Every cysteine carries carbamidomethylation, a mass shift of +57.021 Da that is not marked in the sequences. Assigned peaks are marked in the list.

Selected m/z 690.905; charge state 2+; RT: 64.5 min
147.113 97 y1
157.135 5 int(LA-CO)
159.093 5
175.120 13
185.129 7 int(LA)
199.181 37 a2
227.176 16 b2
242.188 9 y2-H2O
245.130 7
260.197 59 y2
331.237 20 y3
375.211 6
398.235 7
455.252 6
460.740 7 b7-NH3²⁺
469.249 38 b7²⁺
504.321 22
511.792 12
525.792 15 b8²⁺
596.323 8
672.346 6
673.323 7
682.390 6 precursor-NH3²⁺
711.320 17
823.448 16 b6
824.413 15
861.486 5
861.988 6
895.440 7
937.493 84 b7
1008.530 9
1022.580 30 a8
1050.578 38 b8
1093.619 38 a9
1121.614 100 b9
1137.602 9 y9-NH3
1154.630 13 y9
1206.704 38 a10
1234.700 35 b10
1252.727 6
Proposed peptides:
* LIYRNYNLALK [50%]
* IIYRNYNLALK [50%]
Mass alone cannot separate the I and L versions.
Neutral mass: 1379.795 Da

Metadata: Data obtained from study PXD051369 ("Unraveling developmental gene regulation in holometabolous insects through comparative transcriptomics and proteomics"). Organism: Bombyx mori. The sample: material: whole animal; time: pupa, day 3 post-pupation; stage: pupa. Digestion protease: trypsin. Acquisition details: instrument Orbitrap Exploris 480, fragmentation HCD.